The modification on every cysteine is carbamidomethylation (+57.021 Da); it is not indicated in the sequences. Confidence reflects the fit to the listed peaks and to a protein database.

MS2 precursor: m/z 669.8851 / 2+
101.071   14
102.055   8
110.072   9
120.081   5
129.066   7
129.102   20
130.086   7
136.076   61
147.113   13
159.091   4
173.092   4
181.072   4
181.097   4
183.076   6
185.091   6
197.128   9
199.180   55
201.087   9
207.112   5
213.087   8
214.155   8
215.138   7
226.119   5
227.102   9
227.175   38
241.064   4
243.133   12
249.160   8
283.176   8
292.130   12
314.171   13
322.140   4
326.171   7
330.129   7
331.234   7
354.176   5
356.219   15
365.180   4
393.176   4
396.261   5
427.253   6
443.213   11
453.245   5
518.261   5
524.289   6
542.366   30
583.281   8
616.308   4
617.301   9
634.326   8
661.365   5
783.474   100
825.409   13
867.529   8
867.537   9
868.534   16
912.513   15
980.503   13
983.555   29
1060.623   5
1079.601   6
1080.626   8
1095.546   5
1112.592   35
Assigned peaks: 147.113 = y1, 331.234 = y3, 783.474 = y8, 912.513 = y9, 983.555 = y10, 1112.592 = y11, 227.175 = b2, 356.219 = b3, 427.253 = b4, 129.102 = y1-H2O, 130.086 = y1-NH3, 199.180 = a2, 661.365 = p-NH3(2+), 173.092 = EA-CO internal, 183.076 = EA-H2O internal, 201.087 = EA internal, 215.138 = LE-CO internal, 227.102 = EP internal, 243.133 = LE internal, 314.171 = LEA internal, 330.129 = EAE internal, 354.176 = PANA internal, 443.213 = LEAE internal, 453.245 = PANAV internal, 102.055 = imm. E
Proposed sequence: ILEAEPANAVALK, 99%
Chemical formula: C60H103N15O19
Monoisotopic mass: 1337.7555 Da
Error: +0.1 ppm
Explained intensity: 55%
From protein: ER membrane protein complex subunit 2 (NEMVEDRAFT_v1g110221, A7S9U3)
Residues: 109-121
Species: Nematostella vectensis
Measured neutral mass: 1337.756 Da
Residues the ladder does not order: P6-V10, A11-L12

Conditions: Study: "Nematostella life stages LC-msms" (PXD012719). The specimen is from Nematostella vectensis. Proteins were cut into peptides with trypsin. The experiment used Q Exactive as its mass spectrometer. Fragment peaks have been charge-reduced to 1+ wherever their charge could be determined.